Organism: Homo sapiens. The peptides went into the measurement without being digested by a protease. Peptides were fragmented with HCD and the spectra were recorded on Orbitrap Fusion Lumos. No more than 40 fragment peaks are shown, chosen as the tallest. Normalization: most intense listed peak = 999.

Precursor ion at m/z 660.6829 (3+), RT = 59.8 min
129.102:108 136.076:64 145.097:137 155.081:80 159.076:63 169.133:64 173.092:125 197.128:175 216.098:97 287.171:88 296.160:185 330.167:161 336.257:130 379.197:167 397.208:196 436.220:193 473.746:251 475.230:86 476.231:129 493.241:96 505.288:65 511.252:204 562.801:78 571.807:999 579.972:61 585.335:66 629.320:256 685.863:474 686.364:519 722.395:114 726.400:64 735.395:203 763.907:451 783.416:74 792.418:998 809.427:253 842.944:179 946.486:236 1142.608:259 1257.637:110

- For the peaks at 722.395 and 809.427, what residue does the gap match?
  Difference 87.032, in line with serine (S) (residue mass 87.032).

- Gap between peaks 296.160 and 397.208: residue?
  That is a gap of 101.048, so it matches threonine (T) (residue mass 101.048).

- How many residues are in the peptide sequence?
  A total of 19 residues.

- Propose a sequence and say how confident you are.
  [-17.0265]-QIATGGVIDPVHSHRVPVD
Estimated confidence: 99%
Runners-up: -

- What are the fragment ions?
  {"y10^2": 571.807, "y15^2": 792.418, "y12^2 isotope": 686.364, "y12^2": 685.863, "y14^2": 763.907, "y10": 1142.608, "y11^2": 629.320, "y7": 809.427, "y8^2": 473.746, "y8": 946.486, "b6": 511.252, "y13^2": 735.395, "b4": 397.208, "b5-18": 436.220, "b3": 296.160, "y16^2": 842.944, "a2": 197.128, "b4-18": 379.197, "y3": 330.167, "int AT-28": 145.097, "int AT": 173.092, "y6": 722.395, "y11": 1257.637, "int TGG": 216.098, "b6-18": 493.241, "int AT-18": 155.081, "y10-18^2": 562.801, "y15-18^2": 783.416, "y5": 585.335, "int TG": 159.076}

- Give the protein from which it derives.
  Plectin (PLEC, Q15149), residues 2946 to 2964 (shared; other genes: 1).

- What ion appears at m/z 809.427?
  m/z 809.427 represents y7, namely the last 7 residues (SHRVPVD), charge 1+.

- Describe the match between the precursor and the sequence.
  Against the calculated m/z of 660.6814, the error is +2.2 ppm.

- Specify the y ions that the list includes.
  y3, y5, y6, y7, y8, y10, y11, y12, y13, y14, y15 and y16.